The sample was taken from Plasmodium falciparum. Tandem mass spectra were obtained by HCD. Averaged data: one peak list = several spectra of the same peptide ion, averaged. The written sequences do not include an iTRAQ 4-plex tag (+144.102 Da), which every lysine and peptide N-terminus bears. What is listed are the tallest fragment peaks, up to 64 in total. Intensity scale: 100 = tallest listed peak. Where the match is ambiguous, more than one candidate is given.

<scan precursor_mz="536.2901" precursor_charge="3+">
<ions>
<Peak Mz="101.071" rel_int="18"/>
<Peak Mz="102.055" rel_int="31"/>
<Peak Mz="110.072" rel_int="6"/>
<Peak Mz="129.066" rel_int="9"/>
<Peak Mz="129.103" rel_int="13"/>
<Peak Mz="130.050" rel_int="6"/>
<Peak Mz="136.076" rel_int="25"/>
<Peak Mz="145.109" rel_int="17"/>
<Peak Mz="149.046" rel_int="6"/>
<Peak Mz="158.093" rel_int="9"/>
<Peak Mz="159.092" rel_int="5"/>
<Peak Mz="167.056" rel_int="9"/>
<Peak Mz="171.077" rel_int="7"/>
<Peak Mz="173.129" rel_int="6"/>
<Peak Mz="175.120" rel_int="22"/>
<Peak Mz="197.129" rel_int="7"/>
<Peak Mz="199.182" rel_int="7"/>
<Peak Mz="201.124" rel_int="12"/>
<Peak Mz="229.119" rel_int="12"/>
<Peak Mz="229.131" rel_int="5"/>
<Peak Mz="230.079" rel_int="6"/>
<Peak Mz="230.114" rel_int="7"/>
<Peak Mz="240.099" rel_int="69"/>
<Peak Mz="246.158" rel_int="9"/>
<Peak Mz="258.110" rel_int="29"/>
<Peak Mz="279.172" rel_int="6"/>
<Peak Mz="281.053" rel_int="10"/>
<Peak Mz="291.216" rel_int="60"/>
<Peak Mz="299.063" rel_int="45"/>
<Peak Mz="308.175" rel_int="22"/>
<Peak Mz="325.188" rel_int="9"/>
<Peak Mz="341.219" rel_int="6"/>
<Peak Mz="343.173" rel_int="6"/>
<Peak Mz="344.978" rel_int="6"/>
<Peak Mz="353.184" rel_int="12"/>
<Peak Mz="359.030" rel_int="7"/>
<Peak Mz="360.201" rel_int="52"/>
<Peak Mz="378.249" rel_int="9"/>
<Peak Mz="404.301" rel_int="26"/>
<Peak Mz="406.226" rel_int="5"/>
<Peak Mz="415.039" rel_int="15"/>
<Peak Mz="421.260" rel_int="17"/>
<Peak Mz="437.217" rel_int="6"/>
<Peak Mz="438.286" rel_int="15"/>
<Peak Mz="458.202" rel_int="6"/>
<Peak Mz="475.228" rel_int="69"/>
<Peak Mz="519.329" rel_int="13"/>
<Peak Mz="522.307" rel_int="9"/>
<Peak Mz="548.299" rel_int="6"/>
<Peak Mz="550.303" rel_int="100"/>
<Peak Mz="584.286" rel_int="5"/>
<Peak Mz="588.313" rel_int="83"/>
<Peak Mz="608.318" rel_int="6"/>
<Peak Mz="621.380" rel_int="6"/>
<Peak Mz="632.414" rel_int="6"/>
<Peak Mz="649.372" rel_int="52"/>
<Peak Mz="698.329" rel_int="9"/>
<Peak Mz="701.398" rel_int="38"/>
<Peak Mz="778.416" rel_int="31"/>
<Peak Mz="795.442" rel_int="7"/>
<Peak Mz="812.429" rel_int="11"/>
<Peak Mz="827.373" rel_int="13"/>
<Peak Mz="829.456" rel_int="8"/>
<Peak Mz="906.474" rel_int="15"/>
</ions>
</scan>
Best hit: YLEVEQLIDNAR
Confidence: very strong
Explained intensity: 68%
Cleavages seen: 11 of 11
Fragment ions: b3 at 550.303; y5 at 588.313; int. EQ-H2O at 240.099; y4 at 475.228; b4 at 649.372; y3 at 360.201; y6 at 701.398; imm(E) at 102.055; b5 at 778.416; int. EQ at 258.110; imm(Y) at 136.076; b1 at 308.175; y1 at 175.120; imm(Q) at 101.071; cleaved tag at 145.109; b2 at 421.260; b6 at 906.474; int. EV-CO at 201.124; int. EV at 229.119; y7-NH3 at 812.429; a3 at 522.307; y1-NH3 at 158.093; y2 at 246.158; y7 at 829.456; int. EQ-CO at 230.114; a4 at 621.380; y4-NH3 at 458.202; y3-NH3 at 343.173; int. DN at 230.079; y2-NH3 at 229.131; y7-H2O²⁺ at 406.226